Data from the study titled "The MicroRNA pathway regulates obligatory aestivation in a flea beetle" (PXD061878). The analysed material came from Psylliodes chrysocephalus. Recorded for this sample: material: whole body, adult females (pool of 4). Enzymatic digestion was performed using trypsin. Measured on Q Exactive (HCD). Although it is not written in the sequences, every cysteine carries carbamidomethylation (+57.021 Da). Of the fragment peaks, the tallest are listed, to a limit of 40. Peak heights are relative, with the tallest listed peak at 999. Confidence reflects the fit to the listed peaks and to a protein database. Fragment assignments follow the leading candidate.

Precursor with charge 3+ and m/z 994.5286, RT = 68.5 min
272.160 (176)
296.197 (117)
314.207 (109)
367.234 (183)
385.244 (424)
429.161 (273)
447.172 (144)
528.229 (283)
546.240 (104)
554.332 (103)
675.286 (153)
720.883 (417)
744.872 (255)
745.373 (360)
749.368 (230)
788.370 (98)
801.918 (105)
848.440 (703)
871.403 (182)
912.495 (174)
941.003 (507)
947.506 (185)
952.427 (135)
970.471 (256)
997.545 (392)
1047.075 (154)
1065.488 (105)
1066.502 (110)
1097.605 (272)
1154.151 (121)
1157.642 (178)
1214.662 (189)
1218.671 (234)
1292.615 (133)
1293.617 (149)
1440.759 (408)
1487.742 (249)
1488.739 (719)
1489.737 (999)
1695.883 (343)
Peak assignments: y7 749.368, y8 848.440, y9 947.506, y11 1157.642, y12 1214.662, y14 1440.759, y14++ 720.883, y17 1695.883, y18++ 912.495, y19++ 941.003, y20++ 997.545, y21++ 1047.075, y22++ 1097.605, y23++ 1154.151, y24++ 1218.671, b4 447.172, b5 546.240, b6 675.286, b7 788.370, b4-H2O 429.161, b5-H2O 528.229, b8-H2O 871.403, b9-H2O 970.471, int VTA 272.160, int LTV-H2O 296.197, int LTV 314.207, int GPLV 367.234
Candidate: DTETVELTVLGKPSAPEGPLVVSDVTAEK
Confidence: 0.99
Mods: none; Calculated mass: 2980.5492 Da; Mass error: +4.9 ppm; Share of listed intensity explained: 63%; Bond coverage: 15 of 28; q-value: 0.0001; Source protein: non-specific serine/threonine protein kinase (PSYICH_LOCUS4557, A0A9P0CR31); Protein positions: 2648-2676; Taxon: Psylliodes chrysocephalus; Observed mass: 2980.564 Da